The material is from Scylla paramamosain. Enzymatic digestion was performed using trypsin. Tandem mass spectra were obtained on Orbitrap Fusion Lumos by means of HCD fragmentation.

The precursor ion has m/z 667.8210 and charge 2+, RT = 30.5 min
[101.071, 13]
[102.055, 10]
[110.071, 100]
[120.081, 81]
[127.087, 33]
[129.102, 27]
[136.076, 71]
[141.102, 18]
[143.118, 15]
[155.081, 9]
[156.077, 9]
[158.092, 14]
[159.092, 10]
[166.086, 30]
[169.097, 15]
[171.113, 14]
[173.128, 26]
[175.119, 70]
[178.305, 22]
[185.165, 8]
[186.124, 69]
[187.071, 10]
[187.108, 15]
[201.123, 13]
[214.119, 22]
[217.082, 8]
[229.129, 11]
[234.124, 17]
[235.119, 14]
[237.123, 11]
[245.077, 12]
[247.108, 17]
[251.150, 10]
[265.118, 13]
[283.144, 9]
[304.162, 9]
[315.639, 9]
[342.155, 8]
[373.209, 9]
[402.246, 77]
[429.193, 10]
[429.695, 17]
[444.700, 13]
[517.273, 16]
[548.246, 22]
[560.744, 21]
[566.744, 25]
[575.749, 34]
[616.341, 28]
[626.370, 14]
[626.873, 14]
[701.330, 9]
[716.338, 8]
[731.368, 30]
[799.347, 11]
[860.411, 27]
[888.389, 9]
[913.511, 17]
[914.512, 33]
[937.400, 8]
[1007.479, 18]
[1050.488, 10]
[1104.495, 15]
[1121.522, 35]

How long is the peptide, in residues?
12 amino acid residues.

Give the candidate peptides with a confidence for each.
* NVNFEDVDGVAR: very high

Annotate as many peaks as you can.
imm E	102.055
imm F	120.081
y1-NH3	158.092
y1	175.119
a2	186.124
b2	214.119
y2-NH3	229.129
y4	402.246
y5	517.273
y6	616.341
y7	731.368
y8	860.411
y9	1007.479
y10-NH3	1104.495
y10	1121.522

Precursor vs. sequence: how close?
Calculated m/z 667.8204 implies an error of +0.9 ppm.

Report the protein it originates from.
Tyrosinase copper-binding domain-containing protein (O3P69_015398, A0AAW0T4D3), residues 297 to 308 (shared; other genes: 2).

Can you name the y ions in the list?
y1, y4, y5, y6, y7, y8, y9 and y10.